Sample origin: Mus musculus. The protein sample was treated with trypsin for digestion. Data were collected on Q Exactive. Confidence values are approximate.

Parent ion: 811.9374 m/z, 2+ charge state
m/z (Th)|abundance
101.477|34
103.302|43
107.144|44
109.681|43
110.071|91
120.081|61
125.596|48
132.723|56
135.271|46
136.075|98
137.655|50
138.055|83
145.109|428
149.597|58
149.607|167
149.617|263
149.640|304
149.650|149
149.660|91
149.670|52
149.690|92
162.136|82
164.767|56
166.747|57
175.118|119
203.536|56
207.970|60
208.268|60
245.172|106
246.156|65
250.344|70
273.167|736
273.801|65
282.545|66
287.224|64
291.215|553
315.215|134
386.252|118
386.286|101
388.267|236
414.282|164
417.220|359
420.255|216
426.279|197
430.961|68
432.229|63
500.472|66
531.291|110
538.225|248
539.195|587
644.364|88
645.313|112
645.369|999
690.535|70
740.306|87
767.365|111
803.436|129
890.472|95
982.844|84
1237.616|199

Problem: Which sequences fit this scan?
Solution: (+144.10)-QLPSYSGTPQEK(+144.10)
Probability correct: 0.99
Alternative assignments: -

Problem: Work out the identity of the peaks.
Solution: immonium Y (136.075), intact tag (145.109), a1 (245.172), b1 (273.167), y1 (291.215), b2 (386.252), y2 (420.255), y3-NH3 (531.291), y4 (645.369), y6 (803.436), y7 (890.472), y10 (1237.616)

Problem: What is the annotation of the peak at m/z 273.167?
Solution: mz=273.167; ion=b1; description=the first residue (Q), charge 1+

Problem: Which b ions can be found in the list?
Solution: b1 and b2.

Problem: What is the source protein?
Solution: Maestro heat-like repeat-containing protein family member 1 (Mroh1, E0CZ22), residues 633 to 644.

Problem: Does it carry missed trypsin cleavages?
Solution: None were missed.